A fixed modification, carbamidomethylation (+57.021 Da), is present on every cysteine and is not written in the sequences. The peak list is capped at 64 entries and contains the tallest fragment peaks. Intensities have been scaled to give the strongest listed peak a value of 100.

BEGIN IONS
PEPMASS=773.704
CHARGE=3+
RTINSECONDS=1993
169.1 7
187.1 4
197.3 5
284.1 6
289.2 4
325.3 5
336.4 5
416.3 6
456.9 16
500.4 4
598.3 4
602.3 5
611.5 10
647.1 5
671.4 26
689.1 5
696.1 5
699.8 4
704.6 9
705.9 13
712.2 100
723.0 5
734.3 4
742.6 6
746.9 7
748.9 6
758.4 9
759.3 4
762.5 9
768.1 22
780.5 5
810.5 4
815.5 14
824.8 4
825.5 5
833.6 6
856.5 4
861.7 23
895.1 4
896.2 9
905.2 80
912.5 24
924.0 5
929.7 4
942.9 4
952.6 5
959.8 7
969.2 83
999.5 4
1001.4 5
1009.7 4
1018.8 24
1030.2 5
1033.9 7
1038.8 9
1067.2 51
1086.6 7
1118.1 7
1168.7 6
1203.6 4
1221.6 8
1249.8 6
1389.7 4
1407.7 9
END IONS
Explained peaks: 416.3: y4+; 671.4: y7+ +PGT; 336.4: y7++; 758.4: y8+ +S; 815.5: y9+ +G; 912.5: y10+ +P; 456.9: y10++; 999.5: y11+ +S; 1086.6: y12+ +S; 1249.8: y13+ +Y; 861.7: y18++; 905.2: y19++ +S; 969.2: y20++ +K; 1018.8: y21++ +V; 1067.2: y22++ +P; 712.2: y22+++; 187.1: b2+ +GE; 284.1: b3+ +P; 598.3: b6+ +VKS; 1407.7: b14+; 704.6: b14++; 952.6: b20++; 896.2: y19-H2O++; 705.9: y22-H2O+++; 169.1: b2-H2O+; 1389.7: b14-H2O+; 768.1: parent-H2O+++; 759.3: y8+ isotope
Proposed sequence: GEPVKSGDRSGYSSPGSPGTPGSR
Chance of being right: 99%
Other contenders: none in contention
Intensity explained: 74% | Bond coverage: 13 of 23 | Order not fixed by the main ion series: G1-E2, G7-G11, P18-T20, P21-R24

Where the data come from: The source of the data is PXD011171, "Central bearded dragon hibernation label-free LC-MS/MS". The sample is from Pogona vitticeps. Enzymatic digestion was performed using trypsin. Run on Orbitrap Fusion Lumos. Expect fragment mass errors of up to 0.5 m/z.